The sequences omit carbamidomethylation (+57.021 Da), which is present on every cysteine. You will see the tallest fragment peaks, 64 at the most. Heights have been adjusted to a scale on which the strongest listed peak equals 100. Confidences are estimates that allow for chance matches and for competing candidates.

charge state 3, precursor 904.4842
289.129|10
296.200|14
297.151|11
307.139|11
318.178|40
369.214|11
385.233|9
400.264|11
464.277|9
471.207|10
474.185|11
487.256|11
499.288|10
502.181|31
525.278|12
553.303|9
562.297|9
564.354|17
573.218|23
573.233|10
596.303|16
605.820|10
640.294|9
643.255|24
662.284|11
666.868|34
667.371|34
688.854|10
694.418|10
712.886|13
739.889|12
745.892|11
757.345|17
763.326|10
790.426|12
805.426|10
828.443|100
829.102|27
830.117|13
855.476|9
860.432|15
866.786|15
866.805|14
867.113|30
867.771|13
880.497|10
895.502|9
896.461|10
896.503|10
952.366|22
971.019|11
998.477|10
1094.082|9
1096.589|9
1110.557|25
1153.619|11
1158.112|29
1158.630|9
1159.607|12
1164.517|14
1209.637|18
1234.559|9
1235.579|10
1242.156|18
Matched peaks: 596.30 is b7, 666.87 is y14²⁺, 667.37 is y14²⁺ isotope, 828.44 is y26³⁺, 866.79 is y27³⁺, 880.50 is y8, 1094.08 is y22²⁺, 1158.11 is y24²⁺, 1242.16 is y26²⁺
Match: LDPAGAAETFHVGLPGALGGHDGLGLLR
ID confidence: 60%
Runners-up: -
Precursor neutral mass: 2710.431 Da

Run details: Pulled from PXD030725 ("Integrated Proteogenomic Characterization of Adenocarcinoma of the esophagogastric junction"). The biological material was derived from Homo sapiens. Sample conditions: material: esophagogastric junction tissue. Proteins were subjected to digestion with trypsin. What were the spectra measured on? autoflex.